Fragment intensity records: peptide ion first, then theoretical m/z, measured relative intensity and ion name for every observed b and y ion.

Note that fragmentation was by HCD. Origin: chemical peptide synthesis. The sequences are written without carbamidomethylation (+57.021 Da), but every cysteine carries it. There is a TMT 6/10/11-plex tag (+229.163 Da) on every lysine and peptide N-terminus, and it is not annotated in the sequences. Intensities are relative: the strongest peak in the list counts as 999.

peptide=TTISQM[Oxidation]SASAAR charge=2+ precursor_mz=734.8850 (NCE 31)
175.119 999 y1+
246.156 110 y2+
317.193 150 y3+
331.218 869 b1+
404.225 130 y4+
432.266 639 b2+
475.262 300 y5+
545.350 959 b3+
562.294 220 y6+
632.382 360 b4+
709.330 90 y7+
760.440 390 b5+
907.476 80 b6+
924.420 370 y9+
1037.504 210 y10+
1065.545 80 b8+
1138.552 230 y11+
1152.577 100 b9+
1294.651 130 b11+

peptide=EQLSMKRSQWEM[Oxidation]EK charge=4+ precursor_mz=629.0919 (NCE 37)
359.213 174 b1+
376.276 565 y1+
391.202 87 y4++
444.600 87 b7+++
484.241 999 y5++
487.271 130 b2+
505.318 434 y2+
516.297 87 b9+++
578.324 87 b10+++
588.347 608 b6++
600.355 130 b3+
621.338 348 b11+++
652.354 130 y3+
687.387 130 b4+
719.052 43 y13+++
781.396 261 y4+
931.503 87 b11++
967.476 217 y5+
1069.542 304 b13++

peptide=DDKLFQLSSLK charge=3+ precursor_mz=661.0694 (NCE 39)
345.197 210 b1+
376.276 539 y1+
409.245 220 b3++
452.787 10 y6++
460.224 460 b2+
465.787 360 b4++
489.360 210 y2+
526.321 10 y7++
539.321 519 b5++
576.392 310 y3+
603.350 999 b6++
659.892 310 b7++
663.424 649 y4+
703.408 160 b8++
746.924 80 b9++
761.492 190 y9++
776.508 290 y5+
803.466 30 b10++
817.482 40 b3+
819.006 70 y10++
904.567 180 y6+
930.566 30 b4+
1051.635 80 y7+
1077.635 30 b5+
1164.719 30 y8+
1205.693 30 b6+
1318.777 10 b7+

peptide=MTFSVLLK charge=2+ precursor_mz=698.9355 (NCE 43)
361.211 719 b1+
376.276 999 y1+
462.258 519 b2+
489.360 559 y2+
602.444 440 y3+
609.327 320 b3+
696.359 809 b4+
701.512 130 y4+
788.544 180 y5+
795.427 490 b5+
908.511 390 b6+
935.613 80 y6+
1021.595 90 b7+
1036.660 100 y7+

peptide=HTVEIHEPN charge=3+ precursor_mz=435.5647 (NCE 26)
133.061 150 y1+
184.118 80 b1++
230.114 999 y2+
234.642 140 b2++
284.176 70 b3++
348.698 170 b4++
367.229 330 b1+
405.240 70 b5++
468.277 280 b2+
473.769 549 b6++
496.215 70 y4+
538.290 599 b7++
567.345 60 b3+
586.817 60 b8++
609.299 90 y5+
696.388 330 b4+
738.342 270 y6+
809.472 789 b5+
837.410 30 y7+

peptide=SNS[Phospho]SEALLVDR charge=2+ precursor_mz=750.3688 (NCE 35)
175.119 999 y1+
290.146 110 y2+
317.202 220 b1+
389.214 80 y3+
431.245 140 b2+
502.298 100 y4+
615.382 70 y5+
686.420 200 y6+
814.318 50 b5+
815.462 40 y7+
885.355 100 b6+
902.494 190 y8+
998.439 80 b7+
1111.523 30 b8+
1210.592 30 b9+

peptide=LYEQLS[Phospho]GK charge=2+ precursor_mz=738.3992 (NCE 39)
343.254 999 b1+
376.276 410 y1+
433.297 480 y2+
506.318 450 b2+
635.360 599 b3+
763.419 350 b4+
876.503 100 b5+

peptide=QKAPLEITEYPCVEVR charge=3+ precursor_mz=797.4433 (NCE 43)
175.119 509 y1+
274.187 619 y2+
358.247 460 b2++
380.195 50 y6++
393.766 649 b3++
403.230 60 y3+
442.292 160 b4++
498.834 420 b5++
502.298 80 y4+
563.355 999 b6++
619.897 190 b7++
662.329 110 y5+
670.421 110 b8++
715.487 150 b2+
734.942 140 b9++
759.382 320 y6+
786.524 140 b3+
816.474 20 b10++
922.445 160 y7+
996.661 30 b5+
1051.488 70 y8+
1125.703 70 b6+
1152.535 110 y9+
1265.620 60 y10+
1394.662 20 y11+
1468.878 10 b9+
1507.746 10 y12+
1604.799 40 y13+

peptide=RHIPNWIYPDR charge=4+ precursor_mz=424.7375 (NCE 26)
175.119 180 y1+
194.103 70 y3++
275.635 30 y4++
290.146 30 y2+
318.711 40 b3++
345.201 40 b6+++
367.237 10 b4++
387.199 559 y3+
424.259 859 b5++
517.298 999 b6++
550.262 689 y4+
573.840 380 b7++
636.414 20 b3+
655.372 20 b8++
663.346 40 y5+
847.510 60 b5+
1033.589 20 b6+

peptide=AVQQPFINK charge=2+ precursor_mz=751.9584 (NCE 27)
301.207 420 b1+
376.276 230 y1+
400.276 579 b2+
424.266 30 y5++
488.295 10 y6++
490.319 360 y2+
528.334 450 b3+
601.858 20 y8++
603.403 120 y3+
656.393 999 b4+
750.471 40 y4+
847.524 899 y5+
900.514 70 b6+
975.582 130 y6+
1013.598 110 b7+
1103.641 160 y7+
1127.641 60 b8+
1202.709 90 y8+